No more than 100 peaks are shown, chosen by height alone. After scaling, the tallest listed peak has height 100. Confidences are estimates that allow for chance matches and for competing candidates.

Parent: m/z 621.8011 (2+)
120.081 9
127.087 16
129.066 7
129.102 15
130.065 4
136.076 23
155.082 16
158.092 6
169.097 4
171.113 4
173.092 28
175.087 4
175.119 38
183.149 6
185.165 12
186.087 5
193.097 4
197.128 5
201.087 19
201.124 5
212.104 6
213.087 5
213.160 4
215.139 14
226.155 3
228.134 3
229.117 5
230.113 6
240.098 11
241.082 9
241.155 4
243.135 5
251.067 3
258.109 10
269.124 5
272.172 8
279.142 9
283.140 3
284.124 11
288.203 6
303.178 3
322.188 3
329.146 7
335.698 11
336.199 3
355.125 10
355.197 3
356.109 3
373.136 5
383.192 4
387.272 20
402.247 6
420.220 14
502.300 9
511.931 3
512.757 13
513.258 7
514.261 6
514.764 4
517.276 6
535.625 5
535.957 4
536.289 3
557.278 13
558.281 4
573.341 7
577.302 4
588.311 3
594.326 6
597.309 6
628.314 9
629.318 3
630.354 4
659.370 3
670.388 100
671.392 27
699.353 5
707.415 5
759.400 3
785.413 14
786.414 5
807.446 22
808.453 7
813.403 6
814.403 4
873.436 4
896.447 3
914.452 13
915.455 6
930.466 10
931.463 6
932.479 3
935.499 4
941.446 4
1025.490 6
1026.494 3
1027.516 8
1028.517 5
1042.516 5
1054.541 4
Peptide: AEQEDPADVLR
Estimated confidence: firm
Modified residues: none; Chemical formula: C51H83N15O21; Theoretical neutral mass: 1241.5888 Da; Precursor mass error: -0.9 ppm; Explained intensity: 45%; Bonds covered: 9 of 10; Protein: Protein transport protein SEC23 (PTSG_01526, F2U0L5); Organism: Salpingoeca rosetta; Observed mass: 1241.588 Da; Order not fixed by the main ion series: A1-E2
Interpreted peaks: {"670.388": "y6", "175.119": "y1", "173.092": "a2", "671.392": "y6+i", "387.272": "y3", "201.087": "b2", "785.413": "y7", "914.452": "y8", "512.757": "y9-H2O^2", "335.698": "y6^2", "284.124": "internal-DPA", "355.125": "internal-QED-H2O", "502.300": "y4", "573.341": "y5", "329.146": "b3", "513.258": "y9-H2O^2+i", "158.092": "y1-NH3", "1025.490": "y9-NH3", "288.203": "y2", "915.455": "y8+i", "1042.516": "y9", "373.136": "internal-QED", "786.414": "y7+i", "383.192": "internal-PADV", "336.199": "y6^2+i", "896.447": "y8-H2O", "1026.494": "y9-NH3+i"}

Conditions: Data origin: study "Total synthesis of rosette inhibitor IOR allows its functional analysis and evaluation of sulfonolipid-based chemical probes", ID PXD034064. Photoaffinity probe (7.5 µM) labelling with UV crosslinking, then click chemistry to biotin-TAMRA. Streptavidin enrichment with on-bead trypsin/Lys-C digestion, or in-gel digestion. Nano-LC on a 50 cm C18 column, DDA on Q Exactive Plus/HF. Enzyme used for proteolysis: trypsin.